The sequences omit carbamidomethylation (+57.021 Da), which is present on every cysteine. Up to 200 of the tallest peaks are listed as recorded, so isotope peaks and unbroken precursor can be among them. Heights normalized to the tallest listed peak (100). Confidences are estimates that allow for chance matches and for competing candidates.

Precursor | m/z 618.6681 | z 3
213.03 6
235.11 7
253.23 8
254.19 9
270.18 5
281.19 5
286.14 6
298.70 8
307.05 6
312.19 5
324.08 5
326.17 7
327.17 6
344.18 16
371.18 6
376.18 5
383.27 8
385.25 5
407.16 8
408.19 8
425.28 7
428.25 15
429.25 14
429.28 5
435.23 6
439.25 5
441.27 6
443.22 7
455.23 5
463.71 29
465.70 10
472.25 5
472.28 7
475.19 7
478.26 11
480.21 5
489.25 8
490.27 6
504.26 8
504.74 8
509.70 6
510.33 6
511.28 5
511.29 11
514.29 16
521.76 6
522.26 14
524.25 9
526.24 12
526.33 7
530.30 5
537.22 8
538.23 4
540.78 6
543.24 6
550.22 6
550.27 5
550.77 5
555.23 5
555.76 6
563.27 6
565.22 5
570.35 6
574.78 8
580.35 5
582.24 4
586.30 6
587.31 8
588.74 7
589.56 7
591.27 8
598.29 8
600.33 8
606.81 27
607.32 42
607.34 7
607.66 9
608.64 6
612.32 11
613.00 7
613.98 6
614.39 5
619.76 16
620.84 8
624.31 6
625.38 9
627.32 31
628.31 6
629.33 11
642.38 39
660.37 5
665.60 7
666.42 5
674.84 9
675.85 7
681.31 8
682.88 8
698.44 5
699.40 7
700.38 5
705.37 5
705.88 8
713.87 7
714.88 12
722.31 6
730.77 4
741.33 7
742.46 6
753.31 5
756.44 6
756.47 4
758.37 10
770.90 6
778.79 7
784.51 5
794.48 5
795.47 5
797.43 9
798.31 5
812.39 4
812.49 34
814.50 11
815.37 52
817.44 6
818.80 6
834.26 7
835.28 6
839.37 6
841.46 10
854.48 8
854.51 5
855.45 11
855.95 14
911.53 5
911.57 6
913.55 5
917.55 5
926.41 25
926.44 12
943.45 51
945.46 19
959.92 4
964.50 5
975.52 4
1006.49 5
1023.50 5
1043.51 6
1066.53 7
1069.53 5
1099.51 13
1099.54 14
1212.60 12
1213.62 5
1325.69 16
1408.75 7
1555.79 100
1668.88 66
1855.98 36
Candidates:
  GKIETIIGVQGMHQTNK, 50%
  GKIETILGVQGMHQTNK, 50%
Neutral mass: 1852.982 Da
Peak labels for the first candidate:
490.27	y4
627.32	y5 +H
758.37	y6 +M
815.37	y7 +G
408.19	y7 2+
943.45	y8 +Q
521.76	y9 2+ +V
1099.54	y10 +G
550.27	y10 2+
1212.60	y11 +I
606.81	y11 2+
1325.69	y12 +I
713.87	y13 2+ +T
1555.79	y14 +E
1668.88	y15 +I
428.25	b4
642.38	b6 +TI
812.49	b8 +IG
911.57	b9 +V
682.88	b13 2+
797.43	b15 2+ +QT
472.25	y4-H2O
741.33	y6-NH3
926.41	y8-NH3
463.71	y8-NH3 2+
598.29	y11-NH3 2+
1408.75	y13-H2O
705.37	y13-NH3 2+
281.19	b3-H2O
511.29	b5-H2O
794.48	b8-H2O
795.47	b8-NH3
614.39	a6
613.00	p-NH3 3+
326.17	internal IET-H2O
344.18	internal IET
383.27	internal IIGV
472.28	internal KIET
550.77	y10 2+ M+1

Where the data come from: Material from Flavobacterium johnsoniae was analysed. Sample conditions: medium: CYE medium. Digestion: trypsin. Instrument | timsTOF Pro.